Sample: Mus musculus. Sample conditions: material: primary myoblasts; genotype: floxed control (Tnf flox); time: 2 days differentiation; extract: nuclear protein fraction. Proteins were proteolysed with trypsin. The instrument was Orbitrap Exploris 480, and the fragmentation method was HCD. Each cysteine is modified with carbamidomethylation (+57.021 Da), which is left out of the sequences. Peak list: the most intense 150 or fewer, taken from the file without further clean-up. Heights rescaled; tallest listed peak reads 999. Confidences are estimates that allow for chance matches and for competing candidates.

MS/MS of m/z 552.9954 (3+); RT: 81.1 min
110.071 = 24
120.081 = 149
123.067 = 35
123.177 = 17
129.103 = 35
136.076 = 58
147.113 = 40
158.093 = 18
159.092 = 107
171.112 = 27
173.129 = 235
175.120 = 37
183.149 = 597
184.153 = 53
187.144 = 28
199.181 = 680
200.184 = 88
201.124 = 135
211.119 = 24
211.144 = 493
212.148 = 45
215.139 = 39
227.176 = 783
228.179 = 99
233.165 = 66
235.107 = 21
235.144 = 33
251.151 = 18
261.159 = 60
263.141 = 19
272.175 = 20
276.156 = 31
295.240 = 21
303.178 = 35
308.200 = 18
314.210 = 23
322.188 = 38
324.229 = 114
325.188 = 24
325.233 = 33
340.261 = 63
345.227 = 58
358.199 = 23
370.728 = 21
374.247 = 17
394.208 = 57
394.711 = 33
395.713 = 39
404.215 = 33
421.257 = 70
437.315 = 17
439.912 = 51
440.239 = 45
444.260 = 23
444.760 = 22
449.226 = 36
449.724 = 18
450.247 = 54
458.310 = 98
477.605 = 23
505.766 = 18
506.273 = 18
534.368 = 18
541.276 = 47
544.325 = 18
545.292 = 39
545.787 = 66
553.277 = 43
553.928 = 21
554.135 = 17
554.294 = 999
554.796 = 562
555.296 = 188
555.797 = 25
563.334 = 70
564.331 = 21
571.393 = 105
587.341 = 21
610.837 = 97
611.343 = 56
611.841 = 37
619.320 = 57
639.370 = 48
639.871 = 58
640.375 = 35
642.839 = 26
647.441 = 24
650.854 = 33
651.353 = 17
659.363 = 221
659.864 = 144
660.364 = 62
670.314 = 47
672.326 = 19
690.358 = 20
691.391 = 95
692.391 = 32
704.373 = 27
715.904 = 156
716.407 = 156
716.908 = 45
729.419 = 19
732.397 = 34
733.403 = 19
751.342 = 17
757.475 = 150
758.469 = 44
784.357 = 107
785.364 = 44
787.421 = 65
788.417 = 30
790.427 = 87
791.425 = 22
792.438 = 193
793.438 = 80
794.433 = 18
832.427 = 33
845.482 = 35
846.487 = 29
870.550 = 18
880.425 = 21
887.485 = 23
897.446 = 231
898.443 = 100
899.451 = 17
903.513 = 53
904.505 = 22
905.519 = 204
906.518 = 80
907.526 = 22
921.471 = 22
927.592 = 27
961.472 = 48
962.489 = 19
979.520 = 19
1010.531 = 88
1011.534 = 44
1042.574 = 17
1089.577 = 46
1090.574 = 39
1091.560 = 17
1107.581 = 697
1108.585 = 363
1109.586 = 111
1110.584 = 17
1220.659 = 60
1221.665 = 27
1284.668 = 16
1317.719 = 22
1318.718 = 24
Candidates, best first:
  ILLPLPILNEHQEK: 0.99
PTMs: none; Calculated mass: 1655.9610 Da; Precursor mass error: +2.0 ppm; Share of listed intensity explained: 53%; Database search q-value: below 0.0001; Measured neutral mass: 1655.964 Da; Order not fixed by the main ion series: none
Matched peaks: 147.113 y1 | 276.156 y2 | 404.215 y3 | 541.276 y4 | 670.314 y5 | 784.357 y6 | 897.446 y7 | 449.226 y7 2+ | 1010.531 y8 | 505.766 y8 2+ | 1107.581 y9 | 1220.659 y10 | 610.837 y10 2+ | 1317.719 y11 | 659.363 y11 2+ | 439.912 y11 3+ | 715.904 y12 2+ | 477.605 y12 3+ | 227.176 b2 | 340.261 b3 | 437.315 b4 | 129.103 y1-H2O | 880.425 y7-NH3 | 1089.577 y9-H2O | 545.292 y9-H2O 2+ | 545.787 y9-NH3 2+ | 650.854 y11-NH3 2+ | 199.181 a2 | 183.149 internal LP-CO | 211.144 internal LP | 308.200 internal PLP | 324.229 internal LLP | 534.368 internal PLPIL | 704.373 internal PILNEH | 110.071 Imm-H | 184.153 internal LP-CO iso1 | 200.184 a2 iso1 | 212.148 internal LP iso1 | 228.179 b2 iso1 | 325.233 internal LLP iso1 | 449.724 y7 2+ iso1 | 611.343 y10 2+ iso1 | 611.841 y10 2+ iso2 | 651.353 y11-NH3 2+ iso1 | 659.864 y11 2+ iso1 | 660.364 y11 2+ iso2 | 716.407 y12 2+ iso1 | 716.908 y12 2+ iso2 | 785.364 y6 iso1 | 898.443 y7 iso1 | 899.451 y7 iso2 | 1011.534 y8 iso1 | 1090.574 y9-H2O iso1 | 1108.585 y9 iso1 | 1109.586 y9 iso2 | 1110.584 y9 iso3 | 1221.665 y10 iso1 | 1318.718 y11 iso1